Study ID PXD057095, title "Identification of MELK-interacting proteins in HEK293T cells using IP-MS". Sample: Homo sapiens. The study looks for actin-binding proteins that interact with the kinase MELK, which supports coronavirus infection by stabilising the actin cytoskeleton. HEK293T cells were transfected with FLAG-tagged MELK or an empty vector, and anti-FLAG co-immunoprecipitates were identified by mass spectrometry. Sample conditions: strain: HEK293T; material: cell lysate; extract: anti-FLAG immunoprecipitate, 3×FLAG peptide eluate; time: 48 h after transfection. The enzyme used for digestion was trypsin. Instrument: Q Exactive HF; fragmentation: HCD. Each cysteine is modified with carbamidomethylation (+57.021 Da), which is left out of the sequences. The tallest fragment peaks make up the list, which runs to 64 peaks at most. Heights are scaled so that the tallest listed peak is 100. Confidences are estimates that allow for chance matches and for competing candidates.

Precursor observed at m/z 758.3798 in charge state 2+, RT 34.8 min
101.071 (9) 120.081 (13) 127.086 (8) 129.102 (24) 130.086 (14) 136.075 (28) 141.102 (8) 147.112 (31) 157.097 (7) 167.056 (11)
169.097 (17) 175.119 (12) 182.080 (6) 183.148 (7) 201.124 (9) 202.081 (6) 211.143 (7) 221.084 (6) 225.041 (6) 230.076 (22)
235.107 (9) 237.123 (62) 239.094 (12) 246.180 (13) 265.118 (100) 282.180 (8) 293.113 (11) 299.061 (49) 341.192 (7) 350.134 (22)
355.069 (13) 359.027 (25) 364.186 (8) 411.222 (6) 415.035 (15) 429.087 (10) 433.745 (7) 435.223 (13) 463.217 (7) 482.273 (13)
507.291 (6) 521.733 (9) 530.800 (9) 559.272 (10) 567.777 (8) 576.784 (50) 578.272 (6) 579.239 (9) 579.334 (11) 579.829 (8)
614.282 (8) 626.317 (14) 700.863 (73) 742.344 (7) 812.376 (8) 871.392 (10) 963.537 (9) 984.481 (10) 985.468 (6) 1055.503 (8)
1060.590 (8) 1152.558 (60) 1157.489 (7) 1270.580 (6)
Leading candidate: TYVPALEQSADGHK, 0.99
PTMs: none | Molecular formula: C66H102N18O23 | Precursor error: +5.6 ppm | Share of listed intensity explained: 49% | Backbone bonds with an ion: 9 of 13 | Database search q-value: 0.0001 | Taxon: Homo sapiens | Neutral mass: 1514.745 Da | Residues the ladder does not order: T1-Y2, S9-D11, G12-H13
Peak assignments: y1 147.112, y3 341.192, y6 614.282, y7 742.344, y8 871.392, y9 984.481, y10 1055.503, y11 1152.558, y11++ 576.784, y12++ 626.317, b2 265.118, b3 364.186, y1-H2O 129.102, y1-NH3 130.086, y11-H2O++ 567.777, a2 237.123, internal PA-CO 141.102, internal PA 169.097, internal PAL 282.180, internal PALE 411.222, imm Q 101.071, imm Y 136.075